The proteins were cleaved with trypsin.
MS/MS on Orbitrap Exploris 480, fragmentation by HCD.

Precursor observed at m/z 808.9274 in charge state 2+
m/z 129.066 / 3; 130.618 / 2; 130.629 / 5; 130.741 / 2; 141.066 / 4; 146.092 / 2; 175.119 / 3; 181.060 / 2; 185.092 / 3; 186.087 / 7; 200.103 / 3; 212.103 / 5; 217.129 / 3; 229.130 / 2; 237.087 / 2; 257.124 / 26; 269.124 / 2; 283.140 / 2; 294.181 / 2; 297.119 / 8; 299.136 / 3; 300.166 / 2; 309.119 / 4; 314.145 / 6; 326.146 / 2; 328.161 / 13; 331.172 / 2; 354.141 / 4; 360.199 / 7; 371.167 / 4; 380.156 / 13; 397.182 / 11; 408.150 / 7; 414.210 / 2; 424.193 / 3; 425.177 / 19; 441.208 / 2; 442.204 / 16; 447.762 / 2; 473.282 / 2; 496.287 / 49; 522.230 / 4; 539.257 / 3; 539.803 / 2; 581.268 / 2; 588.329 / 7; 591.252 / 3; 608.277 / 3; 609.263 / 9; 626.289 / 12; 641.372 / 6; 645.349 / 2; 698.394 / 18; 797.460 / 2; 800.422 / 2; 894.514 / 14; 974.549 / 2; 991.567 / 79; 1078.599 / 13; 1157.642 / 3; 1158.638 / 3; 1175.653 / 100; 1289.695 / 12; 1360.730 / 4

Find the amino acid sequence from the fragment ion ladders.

The precursor's neutral mass is 1615.840 Da, given m/z 808.9274 and charge 2+.

y ions in order from the C-terminus, measured from water plus a proton (19.018):
y1 175.119: +156.101 = R
y3 360.199: +185.080 = tentatively A + N, or G + Q, order unknown
y4 473.282: +113.083 = L/I
y6 641.372: +168.090 = tentatively A + P, order unknown
y7 698.394: +57.022 = G
y8 797.460: +99.066 = V
y9 894.514: +97.054 = P
y10 991.567: +97.053 = P
y11 1078.599: +87.032 = S
y12 1175.653: +97.054 = P
y13 1289.695: +114.042 = N
y14 1360.730: +71.035 = A
MH+ minus the last y ion: 256.12 = a mass that would fit Q + Q

b series, read from the N-terminus, beginning at a proton (1.007):
b? 129.066: +128.059 = tentatively Q, or A + G, order unknown
b? 257.124: +128.058 = Q
b? 328.161: +71.037 = A
b? 442.204: +114.043 = N
b? 539.257: +97.053 = P
b? 626.289: +87.032 = S

Sequence with mass gaps: [gap 128.059]QANPSPPVG[gap 168.090]L[gap 185.080]R. L is written for L/I.

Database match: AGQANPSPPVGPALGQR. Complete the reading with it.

128.059 Da is AG, whose residues add up to 128.059.
168.090 Da is PA, whose residues add up to 168.090.
185.080 Da is GQ, whose residues add up to 185.080.
Calculated mass 1615.843 Da; observed 1615.840 Da.

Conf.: 99%
Annotation: b2 (129.066); y1 (175.119); internal PS (185.092); internal GQ (186.087); internal QA (200.103); internal NP (212.103); a3 (229.130); b3 (257.124); internal ANP (283.140); internal PPV (294.181); internal NPS (299.136); a4 (300.166); internal QAN (314.145); b4 (328.161); y3 (360.199); internal GQAN (371.167); a5 (414.210); b5-H2O (424.193); b5-NH3 (425.177); b5 (442.204); y9^2+ (447.762); y4 (473.282); y10^2+ (496.287); b6-NH3 (522.230); b6 (539.257); y11^2+ (539.803); y12^2+ (588.329); b7-H2O (608.277); b7-NH3 (609.263); b7 (626.289); y6 (641.372); y13^2+ (645.349); y7 (698.394); y8 (797.460); precursor-NH3^2+ (800.422); y9 (894.514); y10-NH3 (974.549); y10 (991.567); y11 (1078.599); y12-H2O (1157.642); y12-H2O M+1 (1158.638); y12 (1175.653); y13 (1289.695); y14 (1360.730)